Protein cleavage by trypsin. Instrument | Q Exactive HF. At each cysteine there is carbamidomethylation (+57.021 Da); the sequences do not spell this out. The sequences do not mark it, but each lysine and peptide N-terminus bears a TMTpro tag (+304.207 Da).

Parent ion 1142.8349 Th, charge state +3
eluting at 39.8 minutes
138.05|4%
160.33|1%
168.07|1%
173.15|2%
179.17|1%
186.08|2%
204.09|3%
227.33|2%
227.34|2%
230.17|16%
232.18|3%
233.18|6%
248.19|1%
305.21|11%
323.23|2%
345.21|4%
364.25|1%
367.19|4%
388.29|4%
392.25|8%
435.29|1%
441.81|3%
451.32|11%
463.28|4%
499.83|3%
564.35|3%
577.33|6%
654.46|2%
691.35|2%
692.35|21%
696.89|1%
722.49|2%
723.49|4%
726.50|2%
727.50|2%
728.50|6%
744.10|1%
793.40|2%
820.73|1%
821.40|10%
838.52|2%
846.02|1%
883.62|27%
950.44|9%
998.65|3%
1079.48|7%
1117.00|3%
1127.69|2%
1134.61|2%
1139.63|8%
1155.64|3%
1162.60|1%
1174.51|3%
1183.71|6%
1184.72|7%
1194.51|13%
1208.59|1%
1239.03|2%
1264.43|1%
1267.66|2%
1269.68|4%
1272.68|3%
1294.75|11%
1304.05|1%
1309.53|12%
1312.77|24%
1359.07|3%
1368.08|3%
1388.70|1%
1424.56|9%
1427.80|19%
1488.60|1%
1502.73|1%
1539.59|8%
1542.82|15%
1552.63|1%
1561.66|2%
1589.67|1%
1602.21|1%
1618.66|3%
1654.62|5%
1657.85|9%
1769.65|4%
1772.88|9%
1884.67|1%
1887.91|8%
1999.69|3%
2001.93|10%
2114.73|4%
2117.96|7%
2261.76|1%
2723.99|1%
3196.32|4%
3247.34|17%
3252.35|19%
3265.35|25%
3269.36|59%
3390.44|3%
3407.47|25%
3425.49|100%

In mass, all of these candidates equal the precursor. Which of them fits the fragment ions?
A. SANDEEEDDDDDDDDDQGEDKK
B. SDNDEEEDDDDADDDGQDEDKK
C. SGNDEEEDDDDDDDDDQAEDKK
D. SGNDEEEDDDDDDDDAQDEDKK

A, that is, SANDEEEDDDDDDDDDQGEDKK. The b and y ion matches total 35 for A, 16 for B, 8 for C and 8 for D.

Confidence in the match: 0.99
Annotation: {"883.62": "y2", "1312.77": "y6", "692.35": "b4", "1427.80": "y7", "1542.82": "y8", "1194.51": "b8", "1309.53": "b9", "305.21": "tag ion", "451.32": "y1", "821.40": "b5", "1424.56": "b10", "950.44": "b6", "1657.85": "y9", "1772.88": "y10", "1539.59": "b11", "392.25": "b1", "1887.91": "y11", "2117.96": "y13", "1079.48": "b7", "1184.72": "y5", "577.33": "b3", "1654.62": "b12", "1769.65": "b13", "463.28": "b2", "2114.73": "b16", "1368.08": "y18++", "998.65": "y3", "499.83": "y3++", "1174.51": "y15++", "1359.07": "y18-H2O++", "1117.00": "y14++", "1999.69": "b15", "564.35": "y4++", "1239.03": "y16++", "793.40": "a5", "1127.69": "y4", "1884.67": "b14", "364.25": "a1", "1488.60": "b21++", "435.29": "a2"}